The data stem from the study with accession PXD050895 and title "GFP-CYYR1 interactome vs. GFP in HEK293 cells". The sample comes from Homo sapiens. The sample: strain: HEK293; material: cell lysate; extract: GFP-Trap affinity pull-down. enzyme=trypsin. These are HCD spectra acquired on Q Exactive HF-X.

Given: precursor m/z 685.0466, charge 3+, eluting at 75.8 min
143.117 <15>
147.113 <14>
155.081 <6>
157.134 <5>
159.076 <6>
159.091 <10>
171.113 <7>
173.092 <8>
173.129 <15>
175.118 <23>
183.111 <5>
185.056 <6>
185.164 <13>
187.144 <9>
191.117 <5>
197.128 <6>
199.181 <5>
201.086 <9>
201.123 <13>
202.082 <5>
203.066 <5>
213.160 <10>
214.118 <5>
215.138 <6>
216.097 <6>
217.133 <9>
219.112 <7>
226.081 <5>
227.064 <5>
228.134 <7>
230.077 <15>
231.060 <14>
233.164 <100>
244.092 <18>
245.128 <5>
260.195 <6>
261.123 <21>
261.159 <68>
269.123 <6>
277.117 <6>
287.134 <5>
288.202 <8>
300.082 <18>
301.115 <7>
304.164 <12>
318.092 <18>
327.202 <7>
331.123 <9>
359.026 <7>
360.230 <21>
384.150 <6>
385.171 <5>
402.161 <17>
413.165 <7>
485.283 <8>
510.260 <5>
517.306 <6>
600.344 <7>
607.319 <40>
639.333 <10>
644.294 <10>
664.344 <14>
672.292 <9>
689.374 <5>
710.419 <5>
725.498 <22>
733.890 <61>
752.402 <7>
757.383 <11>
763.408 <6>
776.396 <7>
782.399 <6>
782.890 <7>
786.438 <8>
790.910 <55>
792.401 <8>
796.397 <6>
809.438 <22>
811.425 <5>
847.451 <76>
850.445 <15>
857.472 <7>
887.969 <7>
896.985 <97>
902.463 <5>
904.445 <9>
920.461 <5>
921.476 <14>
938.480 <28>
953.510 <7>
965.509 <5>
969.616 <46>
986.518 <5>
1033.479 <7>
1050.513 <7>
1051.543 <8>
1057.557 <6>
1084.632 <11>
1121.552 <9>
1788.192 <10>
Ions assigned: y1 +R (175.118), y4 +FTS (510.260), y5 +P (607.319), y5²⁺ (304.164), y9 (965.509), y13²⁺ (733.890), y14²⁺ +N (790.910), y15²⁺ +L (847.451), y16²⁺ +V (896.985), b2 +FI (261.159), b3 +V (360.230), y14-NH3²⁺ (782.399), b16-NH3²⁺ (887.969), a2 (233.164), int. GT (159.076), int. TV-CO (173.129), int. TV-H2O (183.111), int. IV-CO (185.164), int. VP (197.128), int. TV (201.123), int. IV (213.160), int. PF-CO (217.133), int. LN (228.134), int. PF (245.128), int. VLN (327.202)
Ranked matches:
- FIVLNPTRFGTTVPFTSR (confidence 90%)
Modifications: none | Elemental formula: C96H149N25O25 | Monoisotopic mass: 2052.1156 Da | Precursor mass error: +1.1 ppm | Cleavages seen: 8 of 17 | From protein: Protein PALS2 (PALS2, Q9NZW5) | Position in protein: 358-375 | Organism: Homo sapiens | Neutral mass: 2052.118 Da | Residues whose order the peaks leave open: F1-I2, P6-F9, G10-V13, F15-S17